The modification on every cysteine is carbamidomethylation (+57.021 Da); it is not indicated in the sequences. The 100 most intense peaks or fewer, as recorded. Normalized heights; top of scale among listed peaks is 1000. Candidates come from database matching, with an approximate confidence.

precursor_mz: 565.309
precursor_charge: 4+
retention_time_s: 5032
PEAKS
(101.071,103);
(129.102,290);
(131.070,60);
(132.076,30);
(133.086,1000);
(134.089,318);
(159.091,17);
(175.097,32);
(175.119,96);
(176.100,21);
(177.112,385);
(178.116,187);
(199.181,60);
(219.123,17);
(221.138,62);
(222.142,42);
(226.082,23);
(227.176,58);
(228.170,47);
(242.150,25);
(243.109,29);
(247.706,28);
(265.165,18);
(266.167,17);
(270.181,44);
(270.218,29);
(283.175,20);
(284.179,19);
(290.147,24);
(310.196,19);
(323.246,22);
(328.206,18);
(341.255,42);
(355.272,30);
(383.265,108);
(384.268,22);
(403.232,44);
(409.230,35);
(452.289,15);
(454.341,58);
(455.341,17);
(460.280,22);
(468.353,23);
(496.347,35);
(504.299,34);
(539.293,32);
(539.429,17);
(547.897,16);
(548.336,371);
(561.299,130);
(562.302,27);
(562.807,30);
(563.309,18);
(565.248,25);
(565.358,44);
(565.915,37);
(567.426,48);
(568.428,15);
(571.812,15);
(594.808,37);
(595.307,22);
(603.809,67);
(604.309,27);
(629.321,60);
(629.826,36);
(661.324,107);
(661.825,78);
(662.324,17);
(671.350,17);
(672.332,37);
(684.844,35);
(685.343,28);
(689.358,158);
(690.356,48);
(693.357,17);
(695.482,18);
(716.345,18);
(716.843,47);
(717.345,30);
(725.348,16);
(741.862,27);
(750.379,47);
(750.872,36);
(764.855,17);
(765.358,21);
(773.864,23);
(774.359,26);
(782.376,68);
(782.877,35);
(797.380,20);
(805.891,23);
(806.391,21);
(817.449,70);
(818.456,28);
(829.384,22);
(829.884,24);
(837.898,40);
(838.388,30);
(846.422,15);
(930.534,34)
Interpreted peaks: 101.071 [imm. Q]; 175.119 [y_1]; 228.170 [b_2]; 290.147 [y_2]; 323.246 [b_3-H2O]; 341.255 [b_3]; 355.272 [KLL internal]; 403.232 [y_3]; 409.230 [y_7++]; 454.341 [b_4]; 455.341 [b_4 iso1]; 468.353 [KLLI internal]; 539.293 [y_9++]; 539.429 [a_5]; 561.299 [y_5]; 562.302 [y_5 iso1]; 563.309 [y_5 iso2]; 567.426 [b_5]; 568.428 [b_5 iso1]; 571.812 [y_10-CH4SO++]; 594.808 [y_10-H2O++]; 595.307 [y_10-H2O++ iso1]; 603.809 [y_10++]; 604.309 [y_10++ iso1]; 629.321 [y_11-CH4SO++]; 629.826 [y_11-CH4SO++ iso1]; 661.324 [y_11++]; 661.825 [y_11++ iso1]; 662.324 [y_11++ iso2]; 671.350 [y_6-H2O]; 672.332 [y_6-NH3]; 689.358 [y_6]; 690.356 [y_6 iso1]; 693.357 [y_12-CH4SO++]; 695.482 [b_6]; 716.345 [y_12-H2O++]; 716.843 [y_12-NH3++]; 717.345 [y_12-NH3++ iso1]; 725.348 [y_12++]; 750.379 [y_13-CH4SO++]; 773.864 [y_13-NH3++]; 774.359 [y_13-NH3++ iso1]; 782.376 [y_13++]; 782.877 [y_13++ iso1]; 817.449 [y_7]; 818.456 [y_7 iso1]; 837.898 [y_14-NH3++]; 930.534 [y_8]
Match: VKLLIQNQDEM[Oxidation]LKQGTLDR
Estimated probability: 0.99
Other contenders: none
PTMs: oxidation on M11; Calculated monoisotopic mass: 2257.2100 Da; Bond coverage: 16 of 18; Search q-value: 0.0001; Neutral mass: 2257.207 Da; Order not shown by the fragments: V1-K2, G15-T16

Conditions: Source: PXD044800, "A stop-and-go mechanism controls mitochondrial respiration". The sample originates from Saccharomyces cerevisiae. Recorded for this sample: material: mitochondria. Digestion enzyme: trypsin. Analysis was carried out on Orbitrap Exploris 480.